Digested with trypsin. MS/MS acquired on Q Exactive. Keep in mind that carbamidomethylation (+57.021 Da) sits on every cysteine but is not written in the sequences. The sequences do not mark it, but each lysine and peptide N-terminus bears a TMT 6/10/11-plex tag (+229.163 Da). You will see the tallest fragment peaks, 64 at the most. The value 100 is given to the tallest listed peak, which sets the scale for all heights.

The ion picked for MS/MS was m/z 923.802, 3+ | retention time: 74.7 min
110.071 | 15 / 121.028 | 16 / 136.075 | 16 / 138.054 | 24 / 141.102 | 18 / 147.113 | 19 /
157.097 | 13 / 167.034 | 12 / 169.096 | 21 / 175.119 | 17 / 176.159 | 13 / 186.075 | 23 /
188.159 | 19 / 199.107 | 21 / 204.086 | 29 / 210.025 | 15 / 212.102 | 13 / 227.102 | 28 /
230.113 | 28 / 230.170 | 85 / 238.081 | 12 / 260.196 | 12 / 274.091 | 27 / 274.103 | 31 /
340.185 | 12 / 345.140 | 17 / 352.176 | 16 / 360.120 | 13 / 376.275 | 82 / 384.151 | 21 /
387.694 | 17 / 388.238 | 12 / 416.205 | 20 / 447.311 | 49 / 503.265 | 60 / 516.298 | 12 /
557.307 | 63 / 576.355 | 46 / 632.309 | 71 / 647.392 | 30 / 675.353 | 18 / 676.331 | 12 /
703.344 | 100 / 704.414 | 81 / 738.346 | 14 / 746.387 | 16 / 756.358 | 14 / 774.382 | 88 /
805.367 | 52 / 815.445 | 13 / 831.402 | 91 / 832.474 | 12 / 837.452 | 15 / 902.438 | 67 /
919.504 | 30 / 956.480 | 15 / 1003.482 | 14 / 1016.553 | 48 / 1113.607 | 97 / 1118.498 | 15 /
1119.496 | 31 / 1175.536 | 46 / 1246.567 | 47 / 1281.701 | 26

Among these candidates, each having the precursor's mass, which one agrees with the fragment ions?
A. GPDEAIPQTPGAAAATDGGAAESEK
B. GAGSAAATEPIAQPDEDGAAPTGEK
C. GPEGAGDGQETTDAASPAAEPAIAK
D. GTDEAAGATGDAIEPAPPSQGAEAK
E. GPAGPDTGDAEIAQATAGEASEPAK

Best fit: D
Matched ions (b and y): 1 for A, 1 for B, 2 for C, 21 for D and 2 for E.

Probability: 0.99
Annotated peaks:
703.344 → b5
1113.607 → y9
831.402 → b7
774.382 → b6
230.170 → cleaved tag
376.275 → y1
704.414 → y5
632.309 → b4
902.438 → b8
557.307 → y9^2
503.265 → b3
447.311 → y2
1016.553 → y8
1246.567 → b12
1175.536 → b11
576.355 → y3
274.103 → int TGD
647.392 → y4
919.504 → y7
227.102 → int EP
230.113 → int GAT
1281.701 → y11
199.107 → int EP-CO
169.096 → int PA
675.353 → a5
141.102 → int PA-CO
345.140 → int ATGD
746.387 → a6
1003.482 → b9
815.445 → y6-NH3
212.102 → int GAT-H2O
832.474 → y6
340.185 → int IEP
388.238 → b2